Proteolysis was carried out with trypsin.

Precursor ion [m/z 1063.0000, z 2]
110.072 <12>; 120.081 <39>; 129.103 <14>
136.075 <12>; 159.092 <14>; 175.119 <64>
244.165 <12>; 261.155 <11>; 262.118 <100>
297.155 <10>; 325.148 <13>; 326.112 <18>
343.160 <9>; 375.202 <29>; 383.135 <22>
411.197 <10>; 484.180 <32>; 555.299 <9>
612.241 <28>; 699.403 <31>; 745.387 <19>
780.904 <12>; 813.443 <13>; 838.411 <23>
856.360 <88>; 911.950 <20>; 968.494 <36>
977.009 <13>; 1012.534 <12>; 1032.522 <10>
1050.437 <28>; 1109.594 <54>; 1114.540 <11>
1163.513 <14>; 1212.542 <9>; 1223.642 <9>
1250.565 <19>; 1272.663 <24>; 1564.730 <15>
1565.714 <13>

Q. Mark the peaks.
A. 175.119 is y1 +R, 326.112 is y2 +C(+47.98), 383.135 is y3 +G, 484.180 is y4 +T, 612.241 is y6 +GA, 856.360 is y8 +PF, 1050.437 is y10 +GH, 1163.513 is y11 +L, 1250.565 is y12 +S, 1564.730 is y16, 262.118 is b2 +FN, 375.202 is b3 +I, 110.072 is imm(H), 120.081 is imm(F), 159.092 is imm(W)

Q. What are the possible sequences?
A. FNIWGGSLSLGHPFGATGC(+47.98)R
Assignment confidence: 0.90

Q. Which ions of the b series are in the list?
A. b2 and b3.

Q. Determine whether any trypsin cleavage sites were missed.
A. None present.